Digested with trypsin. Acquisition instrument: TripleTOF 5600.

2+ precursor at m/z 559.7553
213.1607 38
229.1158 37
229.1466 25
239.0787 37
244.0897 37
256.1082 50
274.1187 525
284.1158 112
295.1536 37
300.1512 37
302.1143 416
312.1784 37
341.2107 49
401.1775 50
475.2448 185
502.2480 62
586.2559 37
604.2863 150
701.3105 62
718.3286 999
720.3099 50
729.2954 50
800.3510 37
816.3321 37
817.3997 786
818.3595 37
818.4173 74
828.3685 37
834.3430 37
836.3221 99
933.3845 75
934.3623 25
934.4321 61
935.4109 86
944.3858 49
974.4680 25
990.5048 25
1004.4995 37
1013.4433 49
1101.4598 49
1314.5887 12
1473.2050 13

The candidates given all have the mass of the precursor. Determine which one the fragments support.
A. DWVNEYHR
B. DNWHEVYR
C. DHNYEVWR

Candidate A. Counting the matched b and y ions gives 9 for A, 2 for B and 3 for C.

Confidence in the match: secure
Peak annotations: 312.1784 (y2) | 475.2448 (y3) | 604.2863 (y4) | 718.3286 (y5) | 817.3997 (y6) | 502.2480 (y7^2+) | 302.1143 (b2) | 401.1775 (b3) | 944.3858 (b7) | 295.1536 (y2-NH3) | 701.3105 (y5-NH3) | 274.1187 (a2)